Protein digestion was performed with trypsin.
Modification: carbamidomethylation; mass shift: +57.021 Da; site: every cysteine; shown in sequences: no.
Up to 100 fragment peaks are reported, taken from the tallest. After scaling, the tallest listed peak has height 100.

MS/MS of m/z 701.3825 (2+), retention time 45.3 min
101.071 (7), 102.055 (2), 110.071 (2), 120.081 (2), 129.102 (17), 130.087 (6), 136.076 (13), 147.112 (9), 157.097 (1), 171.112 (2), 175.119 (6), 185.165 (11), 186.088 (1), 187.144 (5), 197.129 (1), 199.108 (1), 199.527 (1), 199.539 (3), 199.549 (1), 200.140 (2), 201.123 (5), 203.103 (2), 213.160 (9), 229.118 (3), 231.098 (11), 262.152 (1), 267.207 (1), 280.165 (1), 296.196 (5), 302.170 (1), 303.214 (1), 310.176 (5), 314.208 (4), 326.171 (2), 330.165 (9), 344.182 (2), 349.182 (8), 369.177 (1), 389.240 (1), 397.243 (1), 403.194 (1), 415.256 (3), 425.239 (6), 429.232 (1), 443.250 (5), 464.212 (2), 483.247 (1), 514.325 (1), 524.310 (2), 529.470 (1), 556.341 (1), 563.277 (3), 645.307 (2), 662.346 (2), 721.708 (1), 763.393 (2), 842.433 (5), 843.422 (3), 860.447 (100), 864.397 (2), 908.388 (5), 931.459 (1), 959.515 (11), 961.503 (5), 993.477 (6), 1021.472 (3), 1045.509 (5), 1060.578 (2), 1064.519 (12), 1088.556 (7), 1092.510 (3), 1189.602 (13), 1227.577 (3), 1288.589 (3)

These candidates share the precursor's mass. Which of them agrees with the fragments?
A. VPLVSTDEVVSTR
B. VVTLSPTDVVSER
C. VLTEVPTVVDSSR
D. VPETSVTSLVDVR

VLTEVPTVVDSSR, option C.

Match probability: 0.99
Labelled peaks:
102.055	imm(E)
171.112	internal PT-CO
175.119	y1+
185.165	a2+
197.129	internal VP
199.108	internal PT
201.123	internal TV
203.103	internal TE-CO
213.160	b2+
229.118	internal EV
231.098	internal TE
262.152	y2+
296.196	b3-H2O+
314.208	b3+
326.171	internal EVP
330.165	internal TEV
344.182	internal LTE
349.182	y3+
397.243	internal VPTV
415.256	a4+
425.239	b4-H2O+
443.250	b4+
464.212	y4+
524.310	b5-H2O+
563.277	y5+
662.346	y6+
763.393	y7+
842.433	y8-H2O+
843.422	y8-NH3+
860.447	y8+
959.515	y9+
1088.556	y10+
1189.602	y11+